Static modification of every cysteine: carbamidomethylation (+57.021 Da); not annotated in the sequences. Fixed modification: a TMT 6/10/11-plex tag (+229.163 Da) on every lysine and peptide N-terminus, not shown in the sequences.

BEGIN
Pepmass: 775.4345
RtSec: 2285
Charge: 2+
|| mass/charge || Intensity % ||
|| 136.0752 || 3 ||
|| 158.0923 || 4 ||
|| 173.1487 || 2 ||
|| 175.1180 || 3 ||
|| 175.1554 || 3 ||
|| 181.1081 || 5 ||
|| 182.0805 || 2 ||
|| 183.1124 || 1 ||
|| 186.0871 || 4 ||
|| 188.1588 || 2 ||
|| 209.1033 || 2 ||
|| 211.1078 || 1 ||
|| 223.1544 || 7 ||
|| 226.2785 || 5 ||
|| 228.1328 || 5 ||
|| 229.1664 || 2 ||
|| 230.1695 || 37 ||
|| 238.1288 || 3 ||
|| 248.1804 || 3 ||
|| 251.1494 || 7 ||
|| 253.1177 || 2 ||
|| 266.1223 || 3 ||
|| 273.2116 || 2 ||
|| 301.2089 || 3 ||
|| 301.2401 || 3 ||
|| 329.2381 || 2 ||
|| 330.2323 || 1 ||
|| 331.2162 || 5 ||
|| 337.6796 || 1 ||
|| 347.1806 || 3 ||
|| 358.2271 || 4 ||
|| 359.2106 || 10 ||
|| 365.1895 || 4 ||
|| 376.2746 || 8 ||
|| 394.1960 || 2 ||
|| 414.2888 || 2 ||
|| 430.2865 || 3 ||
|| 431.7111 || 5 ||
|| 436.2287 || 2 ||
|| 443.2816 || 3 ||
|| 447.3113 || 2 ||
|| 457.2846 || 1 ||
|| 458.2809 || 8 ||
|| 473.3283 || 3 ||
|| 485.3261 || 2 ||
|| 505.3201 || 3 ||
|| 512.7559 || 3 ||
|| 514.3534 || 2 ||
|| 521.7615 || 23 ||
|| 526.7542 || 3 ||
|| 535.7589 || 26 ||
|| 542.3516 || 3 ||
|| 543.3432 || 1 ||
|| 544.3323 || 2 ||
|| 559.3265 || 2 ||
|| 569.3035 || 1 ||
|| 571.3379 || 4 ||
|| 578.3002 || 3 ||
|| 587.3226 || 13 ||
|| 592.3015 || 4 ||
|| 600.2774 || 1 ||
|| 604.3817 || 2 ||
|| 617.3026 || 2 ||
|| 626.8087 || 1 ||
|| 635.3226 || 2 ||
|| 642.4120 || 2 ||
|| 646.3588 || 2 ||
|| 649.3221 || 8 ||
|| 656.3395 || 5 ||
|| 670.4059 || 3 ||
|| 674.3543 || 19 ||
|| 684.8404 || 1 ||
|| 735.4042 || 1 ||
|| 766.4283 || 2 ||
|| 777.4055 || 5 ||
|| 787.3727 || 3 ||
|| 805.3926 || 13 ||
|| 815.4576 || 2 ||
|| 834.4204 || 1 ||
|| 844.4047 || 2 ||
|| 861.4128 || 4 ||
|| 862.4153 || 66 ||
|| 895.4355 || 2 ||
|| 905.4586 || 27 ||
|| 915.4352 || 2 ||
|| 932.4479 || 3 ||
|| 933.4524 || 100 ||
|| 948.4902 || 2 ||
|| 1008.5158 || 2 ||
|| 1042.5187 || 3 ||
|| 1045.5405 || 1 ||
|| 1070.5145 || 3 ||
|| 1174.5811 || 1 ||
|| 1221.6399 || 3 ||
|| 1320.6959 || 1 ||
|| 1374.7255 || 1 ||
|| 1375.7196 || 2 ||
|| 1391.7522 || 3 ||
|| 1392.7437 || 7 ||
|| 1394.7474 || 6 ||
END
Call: VGGVLCTEEK
Match confidence: 0.90
Modified residues: only the fixed ones | Elemental formula: C61[13C]8H118N14[15N]2O21S | Monoisotopic mass: 1548.8587 Da | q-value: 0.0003
Explained peaks: intact tag at 230.1695 | a1 at 301.2401 | b1 at 329.2381 | y1 at 376.2746 | b3 at 443.2816 | y2 at 505.3201 | a4 at 514.3534 | b4 at 542.3516 | y4 at 735.4042 | prec-H2O²⁺ at 766.4283 | b6 at 815.4576 | y5 at 895.4355 | y6 at 1008.5158 | b8 at 1045.5405 | b9 at 1174.5811 | y9 at 1221.6399

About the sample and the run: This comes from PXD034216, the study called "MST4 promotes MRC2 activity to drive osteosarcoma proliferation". Sample species: Homo sapiens. Sample conditions: strain: SaOS-2; material: osteosarcoma cells; tmt mix: MST4 overexpression and empty vector control, three replicates each. Digestion: trypsin. MS instrument: Orbitrap Fusion | fragmentation: HCD.